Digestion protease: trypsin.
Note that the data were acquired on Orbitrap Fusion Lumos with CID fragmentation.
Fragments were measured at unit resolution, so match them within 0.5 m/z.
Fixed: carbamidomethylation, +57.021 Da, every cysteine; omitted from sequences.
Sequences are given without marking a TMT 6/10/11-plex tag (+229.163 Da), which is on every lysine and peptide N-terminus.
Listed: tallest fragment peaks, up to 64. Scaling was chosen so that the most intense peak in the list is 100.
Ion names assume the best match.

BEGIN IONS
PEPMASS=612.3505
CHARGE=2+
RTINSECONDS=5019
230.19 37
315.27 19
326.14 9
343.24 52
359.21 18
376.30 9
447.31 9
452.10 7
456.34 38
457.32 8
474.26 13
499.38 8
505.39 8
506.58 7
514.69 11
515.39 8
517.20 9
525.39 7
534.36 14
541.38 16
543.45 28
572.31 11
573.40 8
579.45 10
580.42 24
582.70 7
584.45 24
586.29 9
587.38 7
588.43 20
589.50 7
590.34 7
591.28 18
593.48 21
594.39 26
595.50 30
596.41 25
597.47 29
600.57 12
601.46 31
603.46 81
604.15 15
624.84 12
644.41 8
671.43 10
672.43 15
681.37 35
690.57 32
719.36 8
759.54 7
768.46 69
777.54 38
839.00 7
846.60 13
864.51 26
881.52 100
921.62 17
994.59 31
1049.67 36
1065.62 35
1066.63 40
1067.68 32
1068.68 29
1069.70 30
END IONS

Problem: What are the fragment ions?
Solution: y4 447.31, y5 534.36, y6 681.37, y7 768.46, y8 881.52, b1 343.24, b2 456.34, b3 543.45, b4 690.57, b5 777.54, b7 921.62, b8 1049.67, b3-H2O 525.39, b4-H2O 672.43, b5-H2O 759.54, b6-H2O 846.60, a1 315.27, a3 515.39, b6 or y8-NH3 864.51, prec-H2O 2+ 603.46, b2 13C 457.32

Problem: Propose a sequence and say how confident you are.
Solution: {"LLSFSSGQR": "99%"}

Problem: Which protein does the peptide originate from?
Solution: Leucine-rich repeat-containing protein 28 (LRRC28, Q86X40), residues 244 to 252.

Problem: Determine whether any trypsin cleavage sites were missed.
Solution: Zero missed sites.